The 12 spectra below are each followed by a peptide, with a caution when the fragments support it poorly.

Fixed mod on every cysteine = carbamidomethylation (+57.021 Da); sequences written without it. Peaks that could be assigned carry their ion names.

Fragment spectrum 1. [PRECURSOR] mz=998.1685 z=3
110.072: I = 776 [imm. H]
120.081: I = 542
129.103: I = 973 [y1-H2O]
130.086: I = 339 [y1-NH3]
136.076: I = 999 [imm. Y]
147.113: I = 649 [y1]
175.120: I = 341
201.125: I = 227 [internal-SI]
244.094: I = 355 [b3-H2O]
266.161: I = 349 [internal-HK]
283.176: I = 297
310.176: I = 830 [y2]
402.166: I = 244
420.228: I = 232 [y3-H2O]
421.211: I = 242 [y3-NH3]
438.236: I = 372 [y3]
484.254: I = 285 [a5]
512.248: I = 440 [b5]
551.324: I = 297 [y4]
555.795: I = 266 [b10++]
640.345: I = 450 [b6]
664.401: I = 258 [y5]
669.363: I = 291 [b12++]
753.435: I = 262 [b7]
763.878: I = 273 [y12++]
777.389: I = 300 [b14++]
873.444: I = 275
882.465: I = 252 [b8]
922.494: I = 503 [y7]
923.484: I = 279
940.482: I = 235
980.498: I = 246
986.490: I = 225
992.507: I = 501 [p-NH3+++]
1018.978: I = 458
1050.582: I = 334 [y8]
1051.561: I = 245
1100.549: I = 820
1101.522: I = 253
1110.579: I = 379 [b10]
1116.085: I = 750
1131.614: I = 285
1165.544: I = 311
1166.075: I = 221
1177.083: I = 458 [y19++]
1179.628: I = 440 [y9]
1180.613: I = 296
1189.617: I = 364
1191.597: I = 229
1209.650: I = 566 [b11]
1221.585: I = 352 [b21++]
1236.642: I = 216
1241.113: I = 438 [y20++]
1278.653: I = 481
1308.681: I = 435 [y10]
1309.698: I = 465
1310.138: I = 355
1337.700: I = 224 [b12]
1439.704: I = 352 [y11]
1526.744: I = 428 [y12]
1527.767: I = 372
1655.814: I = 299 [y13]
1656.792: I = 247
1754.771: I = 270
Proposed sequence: SSSIHKLEDLVQESMEEKEELLQYK
Estimated probability: 0.99

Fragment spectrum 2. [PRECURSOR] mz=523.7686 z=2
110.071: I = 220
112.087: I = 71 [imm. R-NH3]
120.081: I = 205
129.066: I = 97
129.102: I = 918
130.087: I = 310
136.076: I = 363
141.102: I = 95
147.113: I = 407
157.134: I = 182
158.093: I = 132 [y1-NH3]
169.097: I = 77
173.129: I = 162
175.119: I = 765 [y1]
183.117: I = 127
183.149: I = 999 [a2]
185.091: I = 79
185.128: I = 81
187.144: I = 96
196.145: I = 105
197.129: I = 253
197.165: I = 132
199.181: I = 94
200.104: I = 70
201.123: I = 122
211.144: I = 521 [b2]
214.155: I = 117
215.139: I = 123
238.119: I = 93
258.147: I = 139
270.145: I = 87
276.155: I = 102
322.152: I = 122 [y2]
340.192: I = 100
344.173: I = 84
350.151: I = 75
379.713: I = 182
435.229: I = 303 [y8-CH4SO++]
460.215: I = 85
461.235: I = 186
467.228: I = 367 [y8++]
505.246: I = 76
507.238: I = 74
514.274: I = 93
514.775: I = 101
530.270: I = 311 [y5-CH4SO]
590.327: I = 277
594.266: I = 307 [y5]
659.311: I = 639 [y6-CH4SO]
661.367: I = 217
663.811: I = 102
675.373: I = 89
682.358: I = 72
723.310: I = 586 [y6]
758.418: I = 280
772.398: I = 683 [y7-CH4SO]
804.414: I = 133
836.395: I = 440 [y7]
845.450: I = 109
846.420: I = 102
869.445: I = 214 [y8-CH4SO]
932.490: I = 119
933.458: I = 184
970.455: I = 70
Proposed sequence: LPLEGNTM[Oxidation]R
Estimated probability: 0.99

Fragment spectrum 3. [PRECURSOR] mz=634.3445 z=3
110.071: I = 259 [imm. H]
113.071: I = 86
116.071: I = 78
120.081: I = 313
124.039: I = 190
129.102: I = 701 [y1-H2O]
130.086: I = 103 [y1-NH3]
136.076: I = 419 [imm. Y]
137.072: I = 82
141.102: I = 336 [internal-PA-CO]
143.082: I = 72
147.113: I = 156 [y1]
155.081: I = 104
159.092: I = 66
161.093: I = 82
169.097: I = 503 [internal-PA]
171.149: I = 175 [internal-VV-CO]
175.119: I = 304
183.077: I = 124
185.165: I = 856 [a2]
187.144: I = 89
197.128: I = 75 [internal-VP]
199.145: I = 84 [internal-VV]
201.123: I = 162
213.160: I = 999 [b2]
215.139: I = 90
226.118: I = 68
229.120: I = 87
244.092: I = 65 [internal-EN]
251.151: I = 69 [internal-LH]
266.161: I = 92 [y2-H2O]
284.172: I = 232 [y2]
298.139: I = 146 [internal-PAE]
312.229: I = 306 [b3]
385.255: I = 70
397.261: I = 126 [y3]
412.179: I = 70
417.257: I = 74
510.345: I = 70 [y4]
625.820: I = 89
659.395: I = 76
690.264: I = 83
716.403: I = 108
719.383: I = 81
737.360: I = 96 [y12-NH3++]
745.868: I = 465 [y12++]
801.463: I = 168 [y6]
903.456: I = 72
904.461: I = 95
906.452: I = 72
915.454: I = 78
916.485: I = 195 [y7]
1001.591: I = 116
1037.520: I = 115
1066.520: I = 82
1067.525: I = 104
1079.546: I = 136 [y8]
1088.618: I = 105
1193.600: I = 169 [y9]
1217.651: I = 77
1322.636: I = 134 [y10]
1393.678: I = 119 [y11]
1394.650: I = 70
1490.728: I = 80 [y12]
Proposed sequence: VLVVPAENYDYQILHK
Estimated probability: 0.99

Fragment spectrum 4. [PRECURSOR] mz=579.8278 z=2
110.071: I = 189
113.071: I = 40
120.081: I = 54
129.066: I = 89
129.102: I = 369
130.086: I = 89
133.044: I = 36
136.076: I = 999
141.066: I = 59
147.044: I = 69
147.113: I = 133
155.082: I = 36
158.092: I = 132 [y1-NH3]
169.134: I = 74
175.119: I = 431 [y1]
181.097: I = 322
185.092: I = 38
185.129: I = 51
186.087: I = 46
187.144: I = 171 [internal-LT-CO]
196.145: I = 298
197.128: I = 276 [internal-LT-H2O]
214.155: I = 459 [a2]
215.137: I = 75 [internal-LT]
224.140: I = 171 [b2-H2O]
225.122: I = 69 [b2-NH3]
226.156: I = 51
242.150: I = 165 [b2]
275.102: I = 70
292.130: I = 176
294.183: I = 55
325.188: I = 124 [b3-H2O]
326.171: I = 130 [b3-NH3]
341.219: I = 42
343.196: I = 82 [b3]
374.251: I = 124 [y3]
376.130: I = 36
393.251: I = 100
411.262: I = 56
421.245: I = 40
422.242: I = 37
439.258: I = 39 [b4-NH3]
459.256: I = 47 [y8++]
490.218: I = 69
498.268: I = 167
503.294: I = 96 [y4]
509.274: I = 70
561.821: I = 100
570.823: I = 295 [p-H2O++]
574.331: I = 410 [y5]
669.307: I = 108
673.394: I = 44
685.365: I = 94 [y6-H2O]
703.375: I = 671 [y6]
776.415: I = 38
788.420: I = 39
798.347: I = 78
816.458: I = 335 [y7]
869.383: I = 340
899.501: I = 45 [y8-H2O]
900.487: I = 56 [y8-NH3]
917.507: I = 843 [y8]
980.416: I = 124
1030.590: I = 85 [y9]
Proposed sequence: QLTIEAEAKR
Estimated probability: 0.99

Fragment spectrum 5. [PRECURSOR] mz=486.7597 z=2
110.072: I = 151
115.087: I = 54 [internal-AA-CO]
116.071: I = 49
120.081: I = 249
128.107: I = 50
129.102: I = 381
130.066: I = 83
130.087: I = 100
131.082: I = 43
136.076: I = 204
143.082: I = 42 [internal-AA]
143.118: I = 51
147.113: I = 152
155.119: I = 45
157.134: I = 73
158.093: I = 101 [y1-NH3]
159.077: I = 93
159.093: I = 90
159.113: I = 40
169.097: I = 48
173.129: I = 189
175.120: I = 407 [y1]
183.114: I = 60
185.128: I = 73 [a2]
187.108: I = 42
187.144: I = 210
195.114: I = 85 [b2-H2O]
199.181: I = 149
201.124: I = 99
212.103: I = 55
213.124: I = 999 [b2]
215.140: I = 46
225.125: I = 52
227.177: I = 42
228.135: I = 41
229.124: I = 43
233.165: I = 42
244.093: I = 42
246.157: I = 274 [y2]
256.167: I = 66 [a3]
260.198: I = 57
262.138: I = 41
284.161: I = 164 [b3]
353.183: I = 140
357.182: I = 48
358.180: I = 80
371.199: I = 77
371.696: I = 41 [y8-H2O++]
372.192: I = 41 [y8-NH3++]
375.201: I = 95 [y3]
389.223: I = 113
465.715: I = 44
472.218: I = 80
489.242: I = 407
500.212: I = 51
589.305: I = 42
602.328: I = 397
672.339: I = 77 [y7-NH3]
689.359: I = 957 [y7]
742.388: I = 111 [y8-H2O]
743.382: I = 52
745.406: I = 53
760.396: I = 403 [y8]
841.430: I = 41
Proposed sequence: [Acetyl]-VAAAAATEAR
Estimated probability: 0.99

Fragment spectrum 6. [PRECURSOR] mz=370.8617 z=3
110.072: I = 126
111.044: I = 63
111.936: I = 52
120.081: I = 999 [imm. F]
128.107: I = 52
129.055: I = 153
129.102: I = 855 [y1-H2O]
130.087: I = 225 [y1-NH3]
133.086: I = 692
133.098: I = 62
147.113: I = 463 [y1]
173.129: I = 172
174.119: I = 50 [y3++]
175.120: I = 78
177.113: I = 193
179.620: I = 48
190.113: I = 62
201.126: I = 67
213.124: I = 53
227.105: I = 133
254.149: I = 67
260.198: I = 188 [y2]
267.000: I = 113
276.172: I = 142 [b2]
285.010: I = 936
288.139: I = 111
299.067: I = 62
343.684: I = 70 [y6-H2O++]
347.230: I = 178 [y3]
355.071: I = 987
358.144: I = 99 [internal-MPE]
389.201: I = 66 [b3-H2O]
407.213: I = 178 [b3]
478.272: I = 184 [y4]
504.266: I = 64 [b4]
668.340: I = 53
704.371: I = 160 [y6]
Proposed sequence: FKMPEMSIK
Estimated probability: 0.99

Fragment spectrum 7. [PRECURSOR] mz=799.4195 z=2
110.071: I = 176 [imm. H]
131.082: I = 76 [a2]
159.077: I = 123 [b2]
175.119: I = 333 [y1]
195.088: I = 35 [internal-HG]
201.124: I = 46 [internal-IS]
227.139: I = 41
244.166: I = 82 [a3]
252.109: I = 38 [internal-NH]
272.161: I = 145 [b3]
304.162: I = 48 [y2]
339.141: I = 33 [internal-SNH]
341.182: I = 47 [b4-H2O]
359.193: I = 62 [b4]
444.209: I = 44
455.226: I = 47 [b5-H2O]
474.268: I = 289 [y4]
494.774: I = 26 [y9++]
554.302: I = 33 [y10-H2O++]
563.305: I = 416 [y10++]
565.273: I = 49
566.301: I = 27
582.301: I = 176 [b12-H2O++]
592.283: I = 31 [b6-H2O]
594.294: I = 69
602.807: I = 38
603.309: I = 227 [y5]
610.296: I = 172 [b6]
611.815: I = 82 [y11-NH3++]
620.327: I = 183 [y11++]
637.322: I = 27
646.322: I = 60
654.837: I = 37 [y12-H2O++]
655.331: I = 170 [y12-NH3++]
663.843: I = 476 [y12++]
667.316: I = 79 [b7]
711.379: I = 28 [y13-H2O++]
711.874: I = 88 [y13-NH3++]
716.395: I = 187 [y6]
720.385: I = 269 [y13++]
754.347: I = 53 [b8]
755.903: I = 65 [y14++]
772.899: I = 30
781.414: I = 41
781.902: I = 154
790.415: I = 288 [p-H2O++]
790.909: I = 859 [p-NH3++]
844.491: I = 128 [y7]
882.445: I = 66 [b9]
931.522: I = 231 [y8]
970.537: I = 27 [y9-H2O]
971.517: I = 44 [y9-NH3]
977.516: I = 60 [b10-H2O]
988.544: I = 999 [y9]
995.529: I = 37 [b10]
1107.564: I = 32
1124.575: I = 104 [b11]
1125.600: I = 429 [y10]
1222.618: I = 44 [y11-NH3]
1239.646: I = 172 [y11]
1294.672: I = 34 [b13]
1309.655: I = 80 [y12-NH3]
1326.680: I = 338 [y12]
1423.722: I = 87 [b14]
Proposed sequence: SAISNHGSKIEGLER
Estimated probability: 0.99

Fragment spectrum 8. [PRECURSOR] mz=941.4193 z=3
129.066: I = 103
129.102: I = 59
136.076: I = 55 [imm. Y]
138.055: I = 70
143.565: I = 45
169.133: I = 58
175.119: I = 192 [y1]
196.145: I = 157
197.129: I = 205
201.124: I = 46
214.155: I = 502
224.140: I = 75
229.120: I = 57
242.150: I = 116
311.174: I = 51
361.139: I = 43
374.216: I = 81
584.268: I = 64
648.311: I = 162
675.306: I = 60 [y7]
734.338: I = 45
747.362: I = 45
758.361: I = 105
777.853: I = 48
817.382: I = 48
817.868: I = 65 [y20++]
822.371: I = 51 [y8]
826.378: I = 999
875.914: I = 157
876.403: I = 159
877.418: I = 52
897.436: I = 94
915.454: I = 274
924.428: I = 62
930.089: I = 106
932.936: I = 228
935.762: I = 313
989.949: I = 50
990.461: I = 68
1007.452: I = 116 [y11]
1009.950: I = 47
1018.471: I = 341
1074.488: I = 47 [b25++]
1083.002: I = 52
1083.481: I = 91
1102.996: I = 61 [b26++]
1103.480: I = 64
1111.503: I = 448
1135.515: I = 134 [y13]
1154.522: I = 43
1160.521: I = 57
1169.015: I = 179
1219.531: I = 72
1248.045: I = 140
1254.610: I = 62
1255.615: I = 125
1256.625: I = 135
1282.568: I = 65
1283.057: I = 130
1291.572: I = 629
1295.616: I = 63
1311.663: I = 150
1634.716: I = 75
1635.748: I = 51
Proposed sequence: RGSSYSSSMSTGGGGAGSLGAGGAFGEAAGDR
Estimated probability: 0.60

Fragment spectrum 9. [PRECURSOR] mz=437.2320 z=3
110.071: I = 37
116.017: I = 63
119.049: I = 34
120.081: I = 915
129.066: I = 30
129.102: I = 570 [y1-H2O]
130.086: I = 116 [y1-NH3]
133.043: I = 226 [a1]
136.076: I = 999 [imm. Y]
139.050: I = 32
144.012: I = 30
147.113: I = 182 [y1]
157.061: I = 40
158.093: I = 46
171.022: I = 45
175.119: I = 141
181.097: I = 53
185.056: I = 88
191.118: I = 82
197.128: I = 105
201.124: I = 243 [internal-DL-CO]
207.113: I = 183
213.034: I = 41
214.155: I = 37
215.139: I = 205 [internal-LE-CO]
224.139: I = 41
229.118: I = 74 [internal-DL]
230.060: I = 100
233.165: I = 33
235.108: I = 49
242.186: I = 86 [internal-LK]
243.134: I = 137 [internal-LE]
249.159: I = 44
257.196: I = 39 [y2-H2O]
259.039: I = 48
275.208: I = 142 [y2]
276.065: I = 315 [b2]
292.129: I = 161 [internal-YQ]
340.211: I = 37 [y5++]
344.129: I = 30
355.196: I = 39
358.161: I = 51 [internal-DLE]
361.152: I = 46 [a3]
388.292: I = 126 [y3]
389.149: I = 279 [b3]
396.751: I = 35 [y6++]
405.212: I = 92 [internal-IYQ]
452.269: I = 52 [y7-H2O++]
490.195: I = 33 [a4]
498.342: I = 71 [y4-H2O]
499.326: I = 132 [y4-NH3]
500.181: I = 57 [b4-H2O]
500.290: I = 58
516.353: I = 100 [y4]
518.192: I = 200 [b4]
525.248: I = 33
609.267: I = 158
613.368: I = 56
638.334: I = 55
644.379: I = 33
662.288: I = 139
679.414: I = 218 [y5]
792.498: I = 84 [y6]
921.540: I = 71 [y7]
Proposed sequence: CDLEIYQLKK
Estimated probability: 0.99

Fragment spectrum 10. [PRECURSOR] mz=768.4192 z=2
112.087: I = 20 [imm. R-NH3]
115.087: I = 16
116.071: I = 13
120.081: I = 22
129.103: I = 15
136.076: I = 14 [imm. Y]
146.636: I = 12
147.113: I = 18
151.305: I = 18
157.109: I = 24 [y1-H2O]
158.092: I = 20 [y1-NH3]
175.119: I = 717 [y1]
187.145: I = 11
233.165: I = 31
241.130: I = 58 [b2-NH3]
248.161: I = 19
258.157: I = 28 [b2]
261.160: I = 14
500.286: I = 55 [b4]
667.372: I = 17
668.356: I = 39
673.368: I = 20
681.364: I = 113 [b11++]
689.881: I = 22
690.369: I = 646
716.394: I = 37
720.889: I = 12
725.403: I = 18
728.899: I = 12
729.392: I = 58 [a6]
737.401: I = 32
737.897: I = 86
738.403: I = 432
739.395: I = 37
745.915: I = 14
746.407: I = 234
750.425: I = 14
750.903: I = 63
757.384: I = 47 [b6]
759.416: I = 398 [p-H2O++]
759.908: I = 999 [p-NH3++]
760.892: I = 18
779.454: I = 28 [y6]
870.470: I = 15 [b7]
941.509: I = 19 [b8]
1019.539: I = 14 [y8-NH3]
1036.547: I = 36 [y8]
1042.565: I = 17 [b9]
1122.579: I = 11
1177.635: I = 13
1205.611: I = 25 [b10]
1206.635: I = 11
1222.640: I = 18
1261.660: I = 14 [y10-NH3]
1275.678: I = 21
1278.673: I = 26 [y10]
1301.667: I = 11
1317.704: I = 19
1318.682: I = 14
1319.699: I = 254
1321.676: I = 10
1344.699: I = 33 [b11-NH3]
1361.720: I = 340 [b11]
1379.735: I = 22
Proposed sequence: TRLEQEIATYRR
Estimated probability: 0.99

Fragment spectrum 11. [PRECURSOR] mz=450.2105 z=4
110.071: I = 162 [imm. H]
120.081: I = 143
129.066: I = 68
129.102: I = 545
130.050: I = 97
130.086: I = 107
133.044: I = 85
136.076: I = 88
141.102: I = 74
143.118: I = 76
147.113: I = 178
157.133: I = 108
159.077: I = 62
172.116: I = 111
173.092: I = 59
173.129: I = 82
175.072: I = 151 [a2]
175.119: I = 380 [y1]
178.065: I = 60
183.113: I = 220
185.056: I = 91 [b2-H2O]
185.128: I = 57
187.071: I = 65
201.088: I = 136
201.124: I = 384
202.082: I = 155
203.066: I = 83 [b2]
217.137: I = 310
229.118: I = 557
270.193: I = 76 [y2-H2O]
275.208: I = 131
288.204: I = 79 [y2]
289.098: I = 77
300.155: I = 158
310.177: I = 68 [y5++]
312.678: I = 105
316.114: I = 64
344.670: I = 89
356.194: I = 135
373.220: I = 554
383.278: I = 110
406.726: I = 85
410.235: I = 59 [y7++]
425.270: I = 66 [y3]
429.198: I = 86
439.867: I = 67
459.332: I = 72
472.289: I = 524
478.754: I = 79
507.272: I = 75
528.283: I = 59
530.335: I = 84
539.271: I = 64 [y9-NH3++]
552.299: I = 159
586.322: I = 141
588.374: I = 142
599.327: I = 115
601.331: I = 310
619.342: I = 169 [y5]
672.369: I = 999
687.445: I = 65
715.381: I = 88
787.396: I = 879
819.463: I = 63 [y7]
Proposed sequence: DSDSGLEQM[Oxidation]SIGHHIR
Estimated probability: 0.90

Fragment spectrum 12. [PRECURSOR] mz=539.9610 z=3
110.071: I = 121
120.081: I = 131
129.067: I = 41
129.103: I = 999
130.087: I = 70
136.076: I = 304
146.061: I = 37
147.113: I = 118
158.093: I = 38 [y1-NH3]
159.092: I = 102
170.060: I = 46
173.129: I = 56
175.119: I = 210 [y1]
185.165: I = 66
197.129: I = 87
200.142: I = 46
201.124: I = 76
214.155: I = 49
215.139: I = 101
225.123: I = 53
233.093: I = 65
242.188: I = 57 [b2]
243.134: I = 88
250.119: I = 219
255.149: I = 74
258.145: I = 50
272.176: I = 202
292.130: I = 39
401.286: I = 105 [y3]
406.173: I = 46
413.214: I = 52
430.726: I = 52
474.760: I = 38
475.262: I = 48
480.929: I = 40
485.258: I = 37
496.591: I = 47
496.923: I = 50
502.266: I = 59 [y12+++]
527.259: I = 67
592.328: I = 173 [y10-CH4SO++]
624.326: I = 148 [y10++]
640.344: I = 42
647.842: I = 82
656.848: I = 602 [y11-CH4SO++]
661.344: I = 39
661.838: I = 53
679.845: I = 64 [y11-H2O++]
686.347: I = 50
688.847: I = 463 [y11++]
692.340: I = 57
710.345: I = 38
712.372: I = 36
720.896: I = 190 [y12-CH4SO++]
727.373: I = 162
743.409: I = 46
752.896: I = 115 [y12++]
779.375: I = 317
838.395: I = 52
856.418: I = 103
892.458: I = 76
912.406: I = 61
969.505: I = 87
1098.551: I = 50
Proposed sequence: LKEAEREVM[Oxidation]DLLR
Estimated probability: 0.90

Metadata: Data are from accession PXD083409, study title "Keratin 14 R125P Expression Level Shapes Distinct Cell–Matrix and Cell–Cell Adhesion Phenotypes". The sample material stems from Homo sapiens. Proteins were proteolysed with trypsin. Spectra were acquired on Q Exactive HF.